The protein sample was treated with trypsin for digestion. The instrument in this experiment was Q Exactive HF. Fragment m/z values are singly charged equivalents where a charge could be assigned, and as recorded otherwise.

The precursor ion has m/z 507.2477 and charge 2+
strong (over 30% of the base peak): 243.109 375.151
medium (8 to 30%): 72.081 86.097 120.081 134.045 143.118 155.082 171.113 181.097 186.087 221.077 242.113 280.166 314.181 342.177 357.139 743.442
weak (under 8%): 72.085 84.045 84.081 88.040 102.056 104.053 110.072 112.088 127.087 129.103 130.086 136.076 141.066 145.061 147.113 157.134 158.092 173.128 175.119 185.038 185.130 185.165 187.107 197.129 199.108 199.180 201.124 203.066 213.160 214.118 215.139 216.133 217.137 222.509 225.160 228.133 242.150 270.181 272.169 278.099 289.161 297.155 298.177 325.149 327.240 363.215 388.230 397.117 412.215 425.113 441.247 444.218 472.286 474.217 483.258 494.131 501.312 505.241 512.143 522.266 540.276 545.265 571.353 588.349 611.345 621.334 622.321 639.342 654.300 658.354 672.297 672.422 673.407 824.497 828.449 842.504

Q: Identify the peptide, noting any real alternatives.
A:
1. NAGVPTVPGSD (confidence 99%)

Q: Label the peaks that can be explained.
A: 134.045 is y(1) | 221.077 is y(2) | 278.099 is y(3) | 375.151 is y(4) | 474.217 is y(5) | 186.087 is b(2) | 243.109 is b(3) | 342.177 is b(4) | 540.276 is b(6) | 639.342 is b(7) | 203.066 is y(2)-H2O | 357.139 is y(4)-H2O | 325.149 is b(4)-NH3 | 522.266 is b(6)-H2O | 621.334 is b(7)-H2O | 622.321 is b(7)-NH3 | 158.092 is a(2) | 314.181 is a(4) | 127.087 is int(PG-CO) | 145.061 is int(GS) | 155.082 is int(PG) | 171.113 is int(PT-CO) | 173.128 is int(TV-CO) | 181.097 is int(PT-H2O) | 197.129 is int(VP) | 199.108 is int(PT) | 201.124 is int(TV) | 228.133 is int(AGV) | 242.113 is int(PGS) | 280.166 is int(VPT-H2O) | 298.177 is int(VPT) | 72.081 is V immonium | 88.040 is D immonium

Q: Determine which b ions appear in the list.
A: b2, b3, b4, b6 and b7.

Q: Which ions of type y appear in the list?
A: y1, y2, y3, y4 and y5.

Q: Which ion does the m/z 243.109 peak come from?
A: m/z 243.109 = b(3); the first 3 residues (NAG), charge 1+.

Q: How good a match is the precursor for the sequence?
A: By calculation the m/z is 507.2485, which means an error of -1.7 ppm.